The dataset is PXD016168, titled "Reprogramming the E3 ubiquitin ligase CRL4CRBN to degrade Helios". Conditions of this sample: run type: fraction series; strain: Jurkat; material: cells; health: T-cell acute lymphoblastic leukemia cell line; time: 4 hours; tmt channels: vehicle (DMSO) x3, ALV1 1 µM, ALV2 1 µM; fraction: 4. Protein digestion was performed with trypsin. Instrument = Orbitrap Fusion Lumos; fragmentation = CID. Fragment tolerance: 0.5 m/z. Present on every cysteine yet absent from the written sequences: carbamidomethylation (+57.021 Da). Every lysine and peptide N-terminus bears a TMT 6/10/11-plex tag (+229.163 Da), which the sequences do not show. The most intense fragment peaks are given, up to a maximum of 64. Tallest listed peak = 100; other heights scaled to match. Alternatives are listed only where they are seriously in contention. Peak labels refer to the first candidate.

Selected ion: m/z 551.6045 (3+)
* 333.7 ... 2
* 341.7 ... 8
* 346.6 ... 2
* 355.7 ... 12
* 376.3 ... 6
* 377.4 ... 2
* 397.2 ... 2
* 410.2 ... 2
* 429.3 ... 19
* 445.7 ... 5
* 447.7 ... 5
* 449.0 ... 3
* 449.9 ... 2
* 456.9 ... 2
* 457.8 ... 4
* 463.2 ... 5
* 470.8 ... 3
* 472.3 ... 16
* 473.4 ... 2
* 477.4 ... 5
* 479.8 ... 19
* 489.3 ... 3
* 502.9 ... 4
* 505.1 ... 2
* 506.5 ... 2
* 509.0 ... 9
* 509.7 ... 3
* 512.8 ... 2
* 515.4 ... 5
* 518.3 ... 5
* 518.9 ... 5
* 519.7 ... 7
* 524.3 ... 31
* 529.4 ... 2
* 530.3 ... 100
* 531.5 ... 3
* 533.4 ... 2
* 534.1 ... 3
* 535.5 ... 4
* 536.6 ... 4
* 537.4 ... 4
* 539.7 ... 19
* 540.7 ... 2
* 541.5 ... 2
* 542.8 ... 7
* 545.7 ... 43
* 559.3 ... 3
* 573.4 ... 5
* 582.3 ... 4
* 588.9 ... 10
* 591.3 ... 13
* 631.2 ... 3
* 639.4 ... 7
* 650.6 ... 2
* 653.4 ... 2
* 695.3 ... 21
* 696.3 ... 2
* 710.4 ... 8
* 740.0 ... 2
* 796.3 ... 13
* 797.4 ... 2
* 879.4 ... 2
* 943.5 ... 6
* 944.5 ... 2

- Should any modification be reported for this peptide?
  Yes, list oxidation on M5 and oxidation on M9.

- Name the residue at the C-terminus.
  That is arginine (R).

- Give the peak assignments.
    695.3 y5
  796.3 y6 +T
  943.5 y7 +M(+15.99)
  591.3 y9^2 +TH
  573.4 b3 +LET
  710.4 b4 +H
  355.7 b4^2
  429.3 b5^2 +M(+15.99)
  479.8 b6^2 +T
  472.3 b2 or y7^2
  545.7 parent-18^3
  696.3 y5 iso1
  797.4 y6 iso1
  944.5 y7 iso1

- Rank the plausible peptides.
  LETHM(+15.99)TPEM(+15.99)FR (prob. 99%)

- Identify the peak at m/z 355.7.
  Ion: b4^2. m/z: 355.7. Corresponds to the first 4 residues (LETH), charge 2+.

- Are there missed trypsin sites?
  The peptide contains none.

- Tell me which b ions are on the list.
  b3, b4, b5 and b6.

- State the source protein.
  ATP-dependent RNA helicase A (DHX9, Q08211), residues 785 to 795.